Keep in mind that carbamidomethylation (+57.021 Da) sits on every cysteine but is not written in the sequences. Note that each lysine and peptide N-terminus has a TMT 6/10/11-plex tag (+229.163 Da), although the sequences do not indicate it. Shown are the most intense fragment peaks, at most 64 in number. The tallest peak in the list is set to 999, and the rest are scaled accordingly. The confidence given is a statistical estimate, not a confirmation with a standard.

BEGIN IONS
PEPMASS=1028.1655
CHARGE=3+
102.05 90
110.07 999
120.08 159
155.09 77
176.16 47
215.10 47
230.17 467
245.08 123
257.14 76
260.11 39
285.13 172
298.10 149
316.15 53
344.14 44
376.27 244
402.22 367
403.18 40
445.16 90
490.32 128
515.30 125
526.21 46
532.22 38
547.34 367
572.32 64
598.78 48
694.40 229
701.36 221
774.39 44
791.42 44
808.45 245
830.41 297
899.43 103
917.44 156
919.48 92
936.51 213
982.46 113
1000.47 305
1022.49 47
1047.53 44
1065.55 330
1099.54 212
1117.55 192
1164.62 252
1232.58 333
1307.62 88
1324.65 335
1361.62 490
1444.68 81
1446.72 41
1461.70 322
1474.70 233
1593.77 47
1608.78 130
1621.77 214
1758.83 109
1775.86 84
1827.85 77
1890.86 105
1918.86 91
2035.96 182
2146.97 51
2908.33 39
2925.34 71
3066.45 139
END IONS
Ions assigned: {"376.27": "y1", "490.32": "y2", "547.34": "y3", "694.40": "y4", "808.45": "y5", "936.51": "y6", "1065.55": "y7", "1164.62": "y8", "1324.65": "y9", "1461.70": "y10", "1608.78": "y11", "402.22": "b2", "515.30": "b3", "572.32": "b4", "701.36": "b5", "830.41": "b6", "917.44": "b7", "1117.55": "b9", "1232.58": "b10", "1361.62": "b11", "1474.70": "b12", "1621.77": "b13", "1758.83": "b14", "1918.86": "b15", "2146.97": "b17", "791.42": "y5-NH3", "919.48": "y6-NH3", "1047.53": "y7-H2O", "1307.62": "y9-NH3", "1444.68": "y10-NH3", "899.43": "b7-H2O", "1000.47": "b8-H2O", "1099.54": "b9-H2O", "1446.72": "a12", "1593.77": "a13", "1890.86": "a15", "1022.49": "parent-NH3(3+)", "215.10": "internal VD", "245.08": "internal DE", "257.14": "internal FH-CO", "260.11": "internal CV", "285.13": "internal FH", "298.10": "internal HC", "316.15": "internal TVD", "344.14": "internal VDE", "403.18": "internal STVD", "445.16": "internal FHC", "526.21": "internal HCVE", "102.05": "imm. E", "110.07": "imm. H", "120.08": "imm. F", "230.17": "intact tag"}
Peptide call: GDIGEESTVDEIFHCVEQNFGNK
Est. probability: 99%
Chemical formula: C127[13C]8H206N32[15N]2O46S | Mass error: -0.3 ppm | Explained intensity: 91% | Taxon: Nematostella vectensis | Observed mass: 3081.475 Da

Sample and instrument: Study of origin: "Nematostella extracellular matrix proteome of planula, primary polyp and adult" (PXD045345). Source species: Nematostella vectensis. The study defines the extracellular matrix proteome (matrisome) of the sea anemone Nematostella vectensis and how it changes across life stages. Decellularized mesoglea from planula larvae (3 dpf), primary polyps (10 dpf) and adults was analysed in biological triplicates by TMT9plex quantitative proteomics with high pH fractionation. Recorded for this sample: material: decellularized mesoglea (extracellular matrix). The peptides result from digestion with trypsin. The measurements were made on Q Exactive.